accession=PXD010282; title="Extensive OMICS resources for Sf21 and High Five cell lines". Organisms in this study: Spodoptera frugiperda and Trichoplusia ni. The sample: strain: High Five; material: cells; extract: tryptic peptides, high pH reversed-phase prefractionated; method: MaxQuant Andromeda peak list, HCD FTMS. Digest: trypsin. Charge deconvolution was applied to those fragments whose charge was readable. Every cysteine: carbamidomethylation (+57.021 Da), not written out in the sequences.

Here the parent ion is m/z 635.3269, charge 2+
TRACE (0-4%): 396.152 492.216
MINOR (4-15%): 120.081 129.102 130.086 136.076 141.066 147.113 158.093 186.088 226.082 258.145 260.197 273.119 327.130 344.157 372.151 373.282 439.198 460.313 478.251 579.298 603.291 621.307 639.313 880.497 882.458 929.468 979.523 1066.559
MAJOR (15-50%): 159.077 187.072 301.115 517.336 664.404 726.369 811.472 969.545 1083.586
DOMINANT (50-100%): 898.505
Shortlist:
* GENASFFGSLLK | firm
PTMs: none; Share of listed intensity explained: 84%; Observed mass: 1268.639 Da; Stretches of unproven order: G1-E2
Assigned peaks: 147.113 y_1 | 260.197 y_2 | 373.282 y_3 | 460.313 y_4 | 517.336 y_5 | 664.404 y_6 | 811.472 y_7 | 898.505 y_8 | 969.545 y_9 | 1083.586 y_10 | 187.072 b_2 | 301.115 b_3 | 372.151 b_4 | 129.102 y_1-H2O | 130.086 y_1-NH3 | 880.497 y_8-H2O | 1066.559 y_10-NH3 | 159.077 a_2 | 273.119 a_3 | 344.157 a_4 | 158.093 int NA-CO | 186.088 int NA | 258.145 int GSL | 439.198 int SFFG | 120.081 imm F